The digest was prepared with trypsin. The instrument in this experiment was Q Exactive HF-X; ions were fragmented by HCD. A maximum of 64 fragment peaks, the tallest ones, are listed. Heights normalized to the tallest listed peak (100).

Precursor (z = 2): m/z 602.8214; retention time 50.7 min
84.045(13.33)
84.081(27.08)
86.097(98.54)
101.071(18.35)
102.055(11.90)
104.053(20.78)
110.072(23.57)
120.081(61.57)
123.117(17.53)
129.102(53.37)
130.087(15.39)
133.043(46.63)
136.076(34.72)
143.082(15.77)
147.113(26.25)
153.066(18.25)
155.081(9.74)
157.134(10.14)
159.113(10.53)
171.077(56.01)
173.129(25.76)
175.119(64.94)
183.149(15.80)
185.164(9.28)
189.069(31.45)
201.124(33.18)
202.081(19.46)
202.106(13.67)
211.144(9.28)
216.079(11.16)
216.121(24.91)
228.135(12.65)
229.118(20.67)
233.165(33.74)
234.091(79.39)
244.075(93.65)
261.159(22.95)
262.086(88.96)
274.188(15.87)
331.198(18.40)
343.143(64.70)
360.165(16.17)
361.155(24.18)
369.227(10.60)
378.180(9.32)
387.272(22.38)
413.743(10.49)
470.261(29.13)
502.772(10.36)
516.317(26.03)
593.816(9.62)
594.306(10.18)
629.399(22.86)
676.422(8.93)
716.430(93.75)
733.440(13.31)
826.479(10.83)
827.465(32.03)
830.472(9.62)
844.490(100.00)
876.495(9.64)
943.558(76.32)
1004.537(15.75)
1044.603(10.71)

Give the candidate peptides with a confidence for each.
C[Carbamidomethyl]TVQSLEIVR
P(correct): 0.99

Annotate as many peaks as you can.
| m/z | ion |
|---|---|
| 844.490 | y(7) |
| 86.097 | imm(L/I) |
| 716.430 | y(6) |
| 244.075 | b(2)-H2O |
| 262.086 | b(2) |
| 234.091 | a(2) |
| 943.558 | y(8) |
| 175.119 | y(1) |
| 343.143 | b(3)-H2O |
| 133.043 | a(1) |
| 201.124 | internal-TV |
| 827.465 | y(7)-NH3 |
| 516.317 | y(4) |
| 173.129 | internal-TV-CO |
| 361.155 | b(3) |
| 629.399 | y(5) |
| 387.272 | y(3) |
| 101.071 | imm(Q) |
| 274.188 | y(2) |
| 84.045 | imm(E-H2O) |
| 228.135 | internal-VQ |
| 102.055 | imm(E) |
| 826.479 | y(7)-H2O |
| 1044.603 | y(9) |
| 413.743 | y(7)-H2O^2 |
| 594.306 | precursor-NH3^2 |
| 593.816 | precursor-H2O^2 |

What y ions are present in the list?
y1, y2, y3, y4, y5, y6, y7, y8 and y9.

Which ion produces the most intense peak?
At m/z 844.490: y(7), corresponding to the last 7 residues (QSLEIVR), charge 1+.